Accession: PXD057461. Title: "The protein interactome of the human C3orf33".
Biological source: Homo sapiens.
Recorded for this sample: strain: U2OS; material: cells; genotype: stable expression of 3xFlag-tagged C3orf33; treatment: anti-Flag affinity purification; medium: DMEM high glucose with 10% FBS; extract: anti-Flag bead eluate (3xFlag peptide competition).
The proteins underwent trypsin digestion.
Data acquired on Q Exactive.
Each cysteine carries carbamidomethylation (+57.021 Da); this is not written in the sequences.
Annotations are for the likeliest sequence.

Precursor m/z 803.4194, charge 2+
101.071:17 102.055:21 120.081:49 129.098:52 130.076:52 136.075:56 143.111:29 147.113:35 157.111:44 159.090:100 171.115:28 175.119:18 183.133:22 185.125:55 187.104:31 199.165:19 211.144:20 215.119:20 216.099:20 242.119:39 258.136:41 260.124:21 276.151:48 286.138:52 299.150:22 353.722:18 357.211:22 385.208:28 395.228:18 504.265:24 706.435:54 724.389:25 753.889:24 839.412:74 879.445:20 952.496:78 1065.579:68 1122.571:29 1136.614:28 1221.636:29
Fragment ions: 102.055 E immonium, 120.081 F immonium, 147.113 y1, 286.138 b3, 357.211 a4, 385.208 b4, 504.265 y4, 753.889 y13^2, 879.445 y7, 1122.571 y9, 1221.636 y10
Sequence: VGEVVDKLFDLDEK
Estimated confidence: 99%
Modified residues: none
Calculated mass: 1604.8298 Da
Precursor error: -3.4 ppm
Explained intensity: 23%
Bond coverage: 7 of 13
Protein: Protein SAAL1 (SAAL1, Q96ER3)
Organism: Homo sapiens
Order not fixed by the main ion series: G2-E3, D6-K7, L8-D10, L11-E13